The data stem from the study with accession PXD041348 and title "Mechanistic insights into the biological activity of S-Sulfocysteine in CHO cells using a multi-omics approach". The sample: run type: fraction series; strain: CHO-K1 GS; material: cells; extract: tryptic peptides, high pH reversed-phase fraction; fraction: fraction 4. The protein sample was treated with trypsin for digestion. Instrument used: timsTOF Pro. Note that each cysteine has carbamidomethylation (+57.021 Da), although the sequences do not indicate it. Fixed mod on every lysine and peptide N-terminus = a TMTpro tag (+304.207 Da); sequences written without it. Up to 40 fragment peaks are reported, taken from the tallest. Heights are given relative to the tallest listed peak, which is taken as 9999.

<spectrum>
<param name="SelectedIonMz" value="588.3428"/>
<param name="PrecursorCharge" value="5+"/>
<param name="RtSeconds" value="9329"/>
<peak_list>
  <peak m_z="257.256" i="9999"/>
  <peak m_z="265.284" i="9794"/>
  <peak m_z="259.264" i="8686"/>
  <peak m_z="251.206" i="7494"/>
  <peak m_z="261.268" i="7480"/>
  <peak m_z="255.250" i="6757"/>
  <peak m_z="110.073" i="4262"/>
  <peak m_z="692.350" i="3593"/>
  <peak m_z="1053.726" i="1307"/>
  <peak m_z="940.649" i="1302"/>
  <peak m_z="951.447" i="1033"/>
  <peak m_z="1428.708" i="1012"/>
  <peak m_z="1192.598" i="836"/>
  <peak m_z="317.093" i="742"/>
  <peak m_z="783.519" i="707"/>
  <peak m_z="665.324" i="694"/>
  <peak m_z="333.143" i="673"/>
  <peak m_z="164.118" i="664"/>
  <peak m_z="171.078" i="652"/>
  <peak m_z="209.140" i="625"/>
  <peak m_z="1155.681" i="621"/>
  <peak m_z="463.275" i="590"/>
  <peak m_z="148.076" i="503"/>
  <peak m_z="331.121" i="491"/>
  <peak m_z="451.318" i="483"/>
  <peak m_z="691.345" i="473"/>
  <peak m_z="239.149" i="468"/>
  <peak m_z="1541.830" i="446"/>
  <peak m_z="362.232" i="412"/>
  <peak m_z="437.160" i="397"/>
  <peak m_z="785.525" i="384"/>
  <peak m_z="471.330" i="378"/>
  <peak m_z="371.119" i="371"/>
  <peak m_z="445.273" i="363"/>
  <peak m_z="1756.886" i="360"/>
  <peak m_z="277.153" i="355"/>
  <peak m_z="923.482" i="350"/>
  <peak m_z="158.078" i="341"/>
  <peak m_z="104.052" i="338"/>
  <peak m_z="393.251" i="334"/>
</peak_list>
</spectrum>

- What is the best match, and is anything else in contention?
  GTNDMQLQHVIETLIGKK
Reliability: firm

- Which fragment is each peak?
  110.073 is immonium H, 692.350 is b4, 1053.726 is y4, 940.649 is y3, 951.447 is b6, 1428.708 is b10, 1192.598 is b8, 665.324 is b9(2+), 463.275 is b2, 331.121 is int TND, 451.318 is y1, 1541.830 is b11, 362.232 is b1, 445.273 is b2-H2O, 104.052 is immonium M

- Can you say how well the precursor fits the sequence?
  Calc. m/z 588.3461, error -5.5 ppm.